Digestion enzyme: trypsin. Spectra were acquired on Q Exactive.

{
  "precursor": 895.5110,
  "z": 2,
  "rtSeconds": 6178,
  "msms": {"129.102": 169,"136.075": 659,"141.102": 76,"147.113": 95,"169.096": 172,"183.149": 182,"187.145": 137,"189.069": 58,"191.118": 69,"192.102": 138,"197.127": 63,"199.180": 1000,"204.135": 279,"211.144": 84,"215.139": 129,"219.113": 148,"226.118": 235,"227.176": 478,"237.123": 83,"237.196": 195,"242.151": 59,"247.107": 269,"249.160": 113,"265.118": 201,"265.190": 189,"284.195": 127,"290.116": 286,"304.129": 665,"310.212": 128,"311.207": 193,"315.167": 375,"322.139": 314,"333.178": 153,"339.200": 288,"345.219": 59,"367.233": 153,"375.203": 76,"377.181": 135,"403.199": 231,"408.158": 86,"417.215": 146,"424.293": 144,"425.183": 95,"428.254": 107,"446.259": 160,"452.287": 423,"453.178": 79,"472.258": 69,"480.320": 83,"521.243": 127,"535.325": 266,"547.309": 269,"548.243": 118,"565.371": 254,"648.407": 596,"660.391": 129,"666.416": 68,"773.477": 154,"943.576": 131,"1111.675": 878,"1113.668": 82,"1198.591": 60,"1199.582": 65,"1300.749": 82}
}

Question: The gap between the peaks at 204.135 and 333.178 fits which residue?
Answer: A residue mass of 129.043, that of glutamate (E), matches the observed gap of 129.043.

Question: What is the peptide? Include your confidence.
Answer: IIYTGMPAGLLLTIEGK
Conf.: 99%

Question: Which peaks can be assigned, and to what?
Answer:
| m/z | ion |
|---|---|
| 129.102 | y1-H2O |
| 136.075 | imm Y |
| 147.113 | y1 |
| 199.180 | a2 |
| 204.135 | y2 |
| 226.118 | internal PAG |
| 227.176 | b2 |
| 242.151 | internal AGL |
| 284.195 | internal GLL |
| 290.116 | internal TGM |
| 304.129 | internal YTG-H2O |
| 315.167 | y3-H2O |
| 322.139 | internal YTG |
| 333.178 | y3 |
| 339.200 | internal PAGL |
| 428.254 | y4-H2O |
| 446.259 | y4 |
| 452.287 | internal PAGLL |
| 453.178 | internal YTGM |
| 547.309 | y5 |
| 565.371 | internal PAGLLL |
| 660.391 | y6 |
| 773.477 | y7 |
| 943.576 | y9 |
| 1111.675 | y11 |

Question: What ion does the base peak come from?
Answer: The ion at m/z 199.180 is a2, corresponding to the first 2 residues (II), charge 1+, minus CO.